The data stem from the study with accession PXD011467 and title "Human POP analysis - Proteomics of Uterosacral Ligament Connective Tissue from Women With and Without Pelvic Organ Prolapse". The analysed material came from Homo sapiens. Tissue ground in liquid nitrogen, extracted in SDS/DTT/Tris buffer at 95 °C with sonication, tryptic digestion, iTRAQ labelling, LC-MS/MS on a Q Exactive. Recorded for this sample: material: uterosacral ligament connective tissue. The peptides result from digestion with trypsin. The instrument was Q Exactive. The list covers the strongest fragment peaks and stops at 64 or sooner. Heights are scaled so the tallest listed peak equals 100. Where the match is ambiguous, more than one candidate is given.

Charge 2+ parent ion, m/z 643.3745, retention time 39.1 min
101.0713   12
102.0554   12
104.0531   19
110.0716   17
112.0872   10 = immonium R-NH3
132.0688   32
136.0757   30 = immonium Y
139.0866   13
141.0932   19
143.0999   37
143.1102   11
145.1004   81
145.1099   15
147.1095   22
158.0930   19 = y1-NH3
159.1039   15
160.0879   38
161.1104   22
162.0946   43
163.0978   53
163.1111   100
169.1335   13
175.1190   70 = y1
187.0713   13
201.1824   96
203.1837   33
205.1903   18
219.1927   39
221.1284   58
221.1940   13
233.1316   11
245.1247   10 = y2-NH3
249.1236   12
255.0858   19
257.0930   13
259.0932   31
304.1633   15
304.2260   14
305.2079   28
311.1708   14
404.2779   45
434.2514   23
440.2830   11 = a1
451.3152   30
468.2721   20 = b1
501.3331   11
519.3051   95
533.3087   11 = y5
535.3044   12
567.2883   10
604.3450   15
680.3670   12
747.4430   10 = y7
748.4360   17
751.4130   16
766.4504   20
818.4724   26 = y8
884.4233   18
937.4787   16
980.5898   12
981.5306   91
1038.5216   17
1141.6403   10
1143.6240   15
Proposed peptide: [iTRAQ8plex]-YATLATVSR
Match confidence: 90%
Next best: nothing close
Elemental formula: C50[13C]7H96N15[15N]O17
Calculated monoisotopic mass: 1284.7345 Da
Mass error: -0.0 ppm
Matched intensity: 13%
Cleavages seen: 4 of 8
Protein: Cytoplasmic dynein 1 heavy chain 1 (DYNC1H1, Q14204)
Organism: Homo sapiens
Measured neutral mass: 1284.734 Da
Stretches of unproven order: T3-L4, A5-S8